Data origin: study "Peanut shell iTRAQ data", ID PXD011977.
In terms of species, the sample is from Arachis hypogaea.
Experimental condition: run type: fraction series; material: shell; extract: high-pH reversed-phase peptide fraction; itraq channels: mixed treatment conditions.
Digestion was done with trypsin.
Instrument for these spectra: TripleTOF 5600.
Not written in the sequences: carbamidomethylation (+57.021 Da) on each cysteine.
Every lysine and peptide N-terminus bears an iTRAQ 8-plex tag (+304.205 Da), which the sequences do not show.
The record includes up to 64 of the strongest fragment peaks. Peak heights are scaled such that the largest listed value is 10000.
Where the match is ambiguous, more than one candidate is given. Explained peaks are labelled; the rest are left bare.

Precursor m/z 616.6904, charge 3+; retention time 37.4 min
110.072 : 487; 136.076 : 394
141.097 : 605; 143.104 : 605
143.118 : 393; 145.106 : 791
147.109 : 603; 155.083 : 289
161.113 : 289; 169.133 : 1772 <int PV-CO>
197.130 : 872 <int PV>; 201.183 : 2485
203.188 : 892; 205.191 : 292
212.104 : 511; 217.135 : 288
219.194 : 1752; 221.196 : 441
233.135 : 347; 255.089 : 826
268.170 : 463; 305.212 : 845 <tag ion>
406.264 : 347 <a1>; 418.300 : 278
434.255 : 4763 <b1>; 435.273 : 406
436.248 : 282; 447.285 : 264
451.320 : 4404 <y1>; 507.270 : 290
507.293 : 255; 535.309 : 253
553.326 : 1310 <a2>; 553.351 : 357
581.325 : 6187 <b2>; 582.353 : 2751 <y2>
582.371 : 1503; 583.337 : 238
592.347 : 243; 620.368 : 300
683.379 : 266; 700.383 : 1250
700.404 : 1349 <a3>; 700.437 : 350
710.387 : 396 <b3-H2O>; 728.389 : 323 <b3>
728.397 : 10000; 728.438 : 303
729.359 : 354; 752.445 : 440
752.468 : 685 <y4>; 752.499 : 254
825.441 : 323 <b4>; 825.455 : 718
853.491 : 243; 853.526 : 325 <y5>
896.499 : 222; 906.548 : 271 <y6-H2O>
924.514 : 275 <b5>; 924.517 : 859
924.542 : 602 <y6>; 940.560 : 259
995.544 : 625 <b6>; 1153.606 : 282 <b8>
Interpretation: EFFPVATGLMK (almost certain)
PTMs: only the fixed ones
Elemental formula: C73[13C]14H138N18[15N]2O21S
Theoretical neutral mass: 1847.0477 Da
Mass error: +0.9 ppm
Share of listed intensity explained: 47%
Bond coverage: 10 of 10
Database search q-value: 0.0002
Measured neutral mass: 1847.049 Da